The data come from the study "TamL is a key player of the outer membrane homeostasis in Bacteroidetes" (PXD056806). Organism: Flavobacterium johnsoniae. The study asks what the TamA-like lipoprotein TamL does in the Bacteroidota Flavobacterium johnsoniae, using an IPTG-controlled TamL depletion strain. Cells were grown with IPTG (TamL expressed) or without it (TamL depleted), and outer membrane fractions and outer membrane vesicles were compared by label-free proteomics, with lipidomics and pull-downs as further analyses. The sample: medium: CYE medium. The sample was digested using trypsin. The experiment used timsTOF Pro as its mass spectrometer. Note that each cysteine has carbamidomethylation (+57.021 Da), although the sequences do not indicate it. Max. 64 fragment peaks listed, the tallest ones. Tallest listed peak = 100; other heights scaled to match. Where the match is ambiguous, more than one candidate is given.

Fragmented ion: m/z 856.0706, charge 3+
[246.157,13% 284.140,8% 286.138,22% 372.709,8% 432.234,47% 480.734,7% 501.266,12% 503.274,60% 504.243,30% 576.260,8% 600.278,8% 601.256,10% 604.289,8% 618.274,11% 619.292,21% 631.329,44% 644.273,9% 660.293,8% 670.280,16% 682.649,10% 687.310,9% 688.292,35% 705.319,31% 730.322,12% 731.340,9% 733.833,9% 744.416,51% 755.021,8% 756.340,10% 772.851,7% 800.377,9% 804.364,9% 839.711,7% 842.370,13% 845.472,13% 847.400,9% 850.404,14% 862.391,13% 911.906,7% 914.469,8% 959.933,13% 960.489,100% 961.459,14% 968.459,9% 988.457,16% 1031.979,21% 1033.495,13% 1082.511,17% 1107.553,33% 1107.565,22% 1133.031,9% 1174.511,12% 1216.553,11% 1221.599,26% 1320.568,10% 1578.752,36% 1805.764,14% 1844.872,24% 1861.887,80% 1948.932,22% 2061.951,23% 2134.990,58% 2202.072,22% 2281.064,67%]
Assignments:
  246.157 y2
  284.140 internal-PW
  286.138 b3
  372.709 y6^2+
  432.234 y3
  503.274 y4
  504.243 b5
  600.278 b6-H2O
  601.256 b6-NH3
  631.329 y5
  687.310 b7-H2O
  688.292 b7-NH3
  705.319 b7
  744.416 y6
  845.472 y7
  850.404 parent-NH3^3+
  960.489 y8
  988.457 b9
  1031.979 y17^2+
  1107.553 y9
  1216.553 b11
  1221.599 y10
  1578.752 y13
  1805.764 b16-NH3
  1844.872 y15-NH3
  1861.887 y15
  1948.932 y16
  2134.990 b19
  2281.064 y19
Best candidate: DGIFANSPWIDENFN[+0.9840]TIQAWAR
ID confidence: secure, 99%
Competing matches: none
Modifications: deamidation on N15
Molecular formula: C117H164N30O36
Monoisotopic mass: 2565.1925 Da
Error: -1.0 ppm
Bonds covered: 15 of 21